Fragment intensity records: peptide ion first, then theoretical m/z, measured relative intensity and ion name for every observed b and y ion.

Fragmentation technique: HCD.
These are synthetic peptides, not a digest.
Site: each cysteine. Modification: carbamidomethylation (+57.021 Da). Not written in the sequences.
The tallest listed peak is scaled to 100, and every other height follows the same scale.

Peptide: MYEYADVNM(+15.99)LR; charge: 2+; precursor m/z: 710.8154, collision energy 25
175.119 (6) "y1"
288.203 (6) "y2"
295.111 (63) "b2"
417.711 (1) "y7^2"
424.154 (61) "b3"
435.238 (5) "y3"
499.242 (6) "y8^2"
549.281 (33) "y4"
563.763 (4) "y9^2"
587.217 (10) "b4"
645.295 (9) "y10^2"
648.350 (24) "y5"
658.254 (6) "b5"
763.377 (62) "y6"
773.281 (5) "b6"
834.414 (77) "y7"
872.349 (3) "b7"
997.477 (100) "y8"
1126.520 (88) "y9"
1289.583 (13) "y10"

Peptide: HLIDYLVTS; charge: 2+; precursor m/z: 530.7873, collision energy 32
106.050 (10) "y1"
207.098 (83) "y2"
251.150 (28) "b2"
306.166 (2) "y3"
364.234 (12) "b3"
378.208 (3) "b6^2"
478.266 (9) "b8^2"
479.261 (22) "b4"
642.325 (87) "b5"
755.409 (100) "b6"
854.477 (29) "b7"

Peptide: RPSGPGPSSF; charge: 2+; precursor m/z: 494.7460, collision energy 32
166.086 (56) "y1"
253.118 (33) "y2"
254.161 (8) "b2"
276.648 (7) "b6^2"
325.174 (11) "b7^2"
341.193 (4) "b3"
368.690 (3) "b8^2"
398.215 (16) "b4"
412.206 (3) "b9^2"
437.203 (6) "y4"
495.267 (38) "b5"
552.289 (100) "b6"
591.277 (4) "y6"
736.374 (41) "b8"
823.406 (22) "b9"

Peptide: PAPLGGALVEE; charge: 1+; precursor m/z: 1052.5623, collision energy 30
169.097 (19) "b2"
266.150 (23) "b3"
379.234 (34) "b4"
436.255 (18) "b5"
493.277 (24) "b6"
564.314 (85) "b7"
674.336 (8) "y7"
677.398 (94) "b8"
776.466 (60) "b9"
884.472 (100) "y9"
905.509 (20) "b10"

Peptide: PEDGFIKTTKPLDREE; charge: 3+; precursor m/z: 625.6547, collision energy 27
227.103 (45) "b2"
342.130 (22) "b3"
399.151 (6) "b4"
433.204 (6) "y3"
444.727 (6) "b8^2"
494.259 (16) "y8^2"
544.783 (6) "y9^2"
546.219 (12) "b5"
608.830 (18) "y10^2"
659.304 (12) "b6"
665.372 (14) "y11^2"
767.417 (39) "y13^2"
787.398 (14) "b7"
824.931 (100) "y14^2"
888.446 (14) "b8"
889.452 (98) "y15^2"
987.511 (12) "y8"
1088.558 (18) "y9"

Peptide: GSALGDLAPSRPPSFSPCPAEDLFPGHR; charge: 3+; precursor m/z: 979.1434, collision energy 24
175.119 (4) "y1"
216.098 (15) "b3"
329.182 (12) "b4"
386.203 (5) "b5"
466.252 (19) "y4"
501.230 (11) "b6"
569.786 (12) "y10^2"
610.325 (2) "b13^2"
613.320 (6) "y5"
614.314 (21) "b7"
649.801 (1) "y11^2"
685.352 (31) "b8"
698.327 (25) "y12^2"
726.405 (8) "y6"
741.843 (6) "y13^2"
770.891 (3) "b16^2"
815.378 (2) "y14^2"
841.432 (5) "y7"
899.433 (4) "b18^2"
955.946 (12) "y17^2"
970.474 (4) "y8"
1025.537 (9) "b11"
1033.997 (2) "y18^2"
1041.511 (2) "y9"
1047.999 (1) "b21^2"
1077.513 (3) "y19^2"
1126.039 (100) "y20^2"
1138.564 (18) "y10"
1161.558 (41) "y21^2"
1162.055 (96) "b23^2"
1218.100 (14) "y22^2"
1235.589 (2) "b24^2"
1275.613 (8) "y23^2"
1298.595 (1) "y11"
1304.124 (23) "y24^2"
1360.666 (2) "y25^2"
1395.647 (7) "y12"
1453.743 (3) "b15"
1482.679 (2) "y13"
1540.775 (7) "b16"
1797.859 (1) "b18"

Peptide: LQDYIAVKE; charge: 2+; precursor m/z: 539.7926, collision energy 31
148.060 (10) "y1"
242.150 (80) "b2"
276.155 (96) "y2"
357.177 (32) "b3"
375.224 (29) "y3"
446.261 (51) "y4"
483.251 (11) "y8^2"
520.240 (10) "b4"
559.345 (22) "y5"
633.324 (6) "b5"
704.361 (11) "b6"
722.408 (26) "y6"
837.435 (100) "y7"
965.494 (21) "y8"

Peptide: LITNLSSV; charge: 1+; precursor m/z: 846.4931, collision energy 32
118.086 (2) "y1"
205.118 (15) "y2"
227.175 (7) "b2"
292.150 (20) "y3"
328.223 (54) "b3"
405.234 (6) "y4"
442.266 (100) "b4"
519.277 (9) "y5"
555.350 (63) "b5"
642.382 (11) "b6"

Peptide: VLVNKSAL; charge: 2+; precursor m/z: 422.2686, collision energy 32
132.102 (23) "y1"
203.139 (5) "y2"
213.160 (100) "b2"
290.171 (2) "y3"
312.228 (2) "b3"
316.192 (1) "y6^2"
372.734 (3) "y7^2"
418.266 (61) "y4"
532.309 (72) "y5"
631.377 (95) "y6"
641.398 (5) "b6"
744.461 (27) "y7"

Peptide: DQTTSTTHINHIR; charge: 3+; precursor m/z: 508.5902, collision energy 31
175.119 (21) "y1"
244.093 (45) "b2"
288.203 (8) "y2"
326.698 (2) "y5^2"
345.140 (3) "b3"
395.228 (24) "y6^2"
425.262 (11) "y3"
445.751 (17) "y7^2"
496.275 (22) "y8^2"
539.305 (37) "y4"
539.791 (50) "y9^2"
590.315 (61) "y10^2"
640.839 (100) "y11^2"
652.389 (27) "y5"
789.448 (19) "y6"
890.495 (12) "y7"
991.543 (4) "y8"
1078.575 (10) "y9"

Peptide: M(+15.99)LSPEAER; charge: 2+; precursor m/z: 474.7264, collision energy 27
175.119 (7) "y1"
261.127 (72) "b2"
301.151 (10) "y5^2"
304.162 (5) "y2"
344.667 (5) "y6^2"
348.159 (28) "b3"
375.199 (11) "y3"
504.241 (4) "y4"
601.294 (100) "y5"
688.326 (92) "y6"
801.410 (9) "y7"